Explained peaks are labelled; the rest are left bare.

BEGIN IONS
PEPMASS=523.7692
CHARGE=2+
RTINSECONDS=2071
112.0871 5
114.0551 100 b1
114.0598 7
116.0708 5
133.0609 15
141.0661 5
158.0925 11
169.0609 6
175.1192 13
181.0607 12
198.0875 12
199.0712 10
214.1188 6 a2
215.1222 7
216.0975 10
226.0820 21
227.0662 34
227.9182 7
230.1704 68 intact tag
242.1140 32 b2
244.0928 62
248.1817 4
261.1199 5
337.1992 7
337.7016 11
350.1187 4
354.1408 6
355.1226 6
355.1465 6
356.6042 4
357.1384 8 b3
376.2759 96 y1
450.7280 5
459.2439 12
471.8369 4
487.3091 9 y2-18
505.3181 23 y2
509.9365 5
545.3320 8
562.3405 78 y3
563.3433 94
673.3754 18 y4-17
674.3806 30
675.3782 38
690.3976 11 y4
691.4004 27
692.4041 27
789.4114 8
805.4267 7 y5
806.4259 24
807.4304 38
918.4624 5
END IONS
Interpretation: [+42.0106]-AQDQGEK[+229.1629], probability 99%
PTMs: acetylation on the N-terminus and a TMT 6/10/11-plex tag on K7
Formula: C40[13C]4H72N11[15N]O17
Monoisotopic mass: 1045.5243 Da
Mass error: -0.4 ppm
Intensity explained: 42%
Bonds covered: 6 of 6
Protein: Large ribosomal subunit protein uL5 (RPL11, P62913)
Residues: 2-8
Species: Homo sapiens
Order not fixed by the main ion series: none

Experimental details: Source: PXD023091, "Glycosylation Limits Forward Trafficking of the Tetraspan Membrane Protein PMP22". Species sampled: Homo sapiens. Sample details: strain: HEK293; material: cell lysate; treatment: anti-myc co-immunoprecipitation (PMP22 bait); extract: anti-myc immunoprecipitate; method: TMT 6-plex, MudPIT LC-MS/MS. The digest was prepared with trypsin. Which fragmentation method? HCD.